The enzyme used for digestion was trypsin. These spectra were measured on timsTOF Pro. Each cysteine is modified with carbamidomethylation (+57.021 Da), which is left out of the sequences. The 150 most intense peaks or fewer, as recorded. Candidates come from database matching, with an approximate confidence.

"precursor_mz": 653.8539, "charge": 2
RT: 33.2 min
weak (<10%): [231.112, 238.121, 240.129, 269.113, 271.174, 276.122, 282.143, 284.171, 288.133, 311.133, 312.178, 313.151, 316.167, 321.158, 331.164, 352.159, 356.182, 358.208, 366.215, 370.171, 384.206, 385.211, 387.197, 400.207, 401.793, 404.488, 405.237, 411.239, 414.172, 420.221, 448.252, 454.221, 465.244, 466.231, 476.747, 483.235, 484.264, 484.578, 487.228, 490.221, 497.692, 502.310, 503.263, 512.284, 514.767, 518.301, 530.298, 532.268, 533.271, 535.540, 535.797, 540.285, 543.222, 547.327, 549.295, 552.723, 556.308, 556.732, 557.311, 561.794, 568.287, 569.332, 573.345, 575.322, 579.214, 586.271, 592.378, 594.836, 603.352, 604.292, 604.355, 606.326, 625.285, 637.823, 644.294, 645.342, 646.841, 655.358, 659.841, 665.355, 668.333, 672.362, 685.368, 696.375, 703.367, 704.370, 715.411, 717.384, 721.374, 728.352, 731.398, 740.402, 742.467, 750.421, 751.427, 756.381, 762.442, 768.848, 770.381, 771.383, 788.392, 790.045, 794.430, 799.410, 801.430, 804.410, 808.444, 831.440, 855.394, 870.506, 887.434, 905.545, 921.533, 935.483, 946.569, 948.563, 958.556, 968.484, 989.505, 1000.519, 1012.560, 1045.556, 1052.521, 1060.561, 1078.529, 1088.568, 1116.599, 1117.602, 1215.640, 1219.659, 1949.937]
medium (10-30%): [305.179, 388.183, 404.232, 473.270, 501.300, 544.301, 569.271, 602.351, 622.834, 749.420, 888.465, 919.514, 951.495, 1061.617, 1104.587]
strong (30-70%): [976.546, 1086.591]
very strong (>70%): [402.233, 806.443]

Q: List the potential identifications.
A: TTQGIGFTVPTGK 0.99

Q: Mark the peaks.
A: y(3) 305.179; b(3)-H2O 313.151; b(3) 331.164; y(7)-H2O²⁺ 366.215; b(4)-H2O 370.171; b(4) 388.183; y(4) 402.233; y(5) 501.300; b(6)-H2O 540.285; y(11)-NH3²⁺ 544.301; y(6) 602.351; y(6)+i 603.352; y(6)+2i 604.355; precursor-NH3²⁺ 645.342; y(7)-H2O 731.398; y(7) 749.420; y(7)+i 750.421; b(8)-H2O 788.392; y(8) 806.443; y(9) 919.514; y(10) 976.546; y(11)-H2O 1086.591; y(11) 1104.587

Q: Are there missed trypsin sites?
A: No.